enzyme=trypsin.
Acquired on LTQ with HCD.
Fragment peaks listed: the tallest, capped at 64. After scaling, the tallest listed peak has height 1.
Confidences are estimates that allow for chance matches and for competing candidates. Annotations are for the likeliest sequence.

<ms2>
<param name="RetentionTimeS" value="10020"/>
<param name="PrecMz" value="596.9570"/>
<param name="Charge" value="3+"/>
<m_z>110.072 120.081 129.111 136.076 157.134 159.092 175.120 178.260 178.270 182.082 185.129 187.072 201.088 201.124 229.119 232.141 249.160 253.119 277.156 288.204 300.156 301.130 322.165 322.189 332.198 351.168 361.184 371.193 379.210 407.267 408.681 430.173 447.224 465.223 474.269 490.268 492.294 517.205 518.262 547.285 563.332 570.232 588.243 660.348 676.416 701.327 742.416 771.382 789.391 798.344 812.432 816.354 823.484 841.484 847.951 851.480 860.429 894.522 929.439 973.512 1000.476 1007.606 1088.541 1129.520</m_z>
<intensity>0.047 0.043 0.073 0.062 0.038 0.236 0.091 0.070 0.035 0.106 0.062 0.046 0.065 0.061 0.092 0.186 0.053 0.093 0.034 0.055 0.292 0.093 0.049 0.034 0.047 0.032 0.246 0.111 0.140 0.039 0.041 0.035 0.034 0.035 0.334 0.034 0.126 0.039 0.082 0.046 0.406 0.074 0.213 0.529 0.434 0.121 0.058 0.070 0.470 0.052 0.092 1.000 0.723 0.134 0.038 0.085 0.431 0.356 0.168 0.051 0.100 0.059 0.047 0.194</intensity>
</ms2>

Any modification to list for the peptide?
No modification to report.

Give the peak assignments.
- y1 +R, 175.120
- y2 +G, 232.141
- y3 +E, 361.184
- y4 +L, 474.269
- y5 +W, 660.348
- y6 +E, 789.391
- y7 +A, 860.429
- y8 +I, 973.512
- y9 +D, 1088.541
- b2 +HY, 301.130
- b3 +E, 430.173
- b4 +S, 517.205
- b5 +A, 588.243
- b6 +L, 701.327
- b6²⁺, 351.168
- b7 +D, 816.354
- b7²⁺, 408.681
- b8 +I, 929.439
- b8²⁺, 465.223
- b9 +A, 1000.476
- b10 +E, 1129.520
- y5-NH3²⁺, 322.165
- y6-H2O, 771.382
- b5-H2O, 570.232
- b7-H2O, 798.344
- int(AL-CO), 157.134
- int(AL), 185.129
- int(AE), 201.088
- int(LD-CO), 201.124
- int(LD), 229.119
- imm. H, 110.072
- imm. Y, 136.076
- imm. W, 159.092

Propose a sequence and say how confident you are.
HYESALDIAEWLEGR
Certainty: confident
Alternatives: -
Likely interfering peptide: ADLAFIAIGFR (2+, m/z 597.34): b2 187.072, b3 300.156, y2 322.189, b4 371.193, y3 379.210, y4 492.294, b5 518.262, y5 563.332, y6 676.416, y7 823.484, y8 894.522, y9 1007.606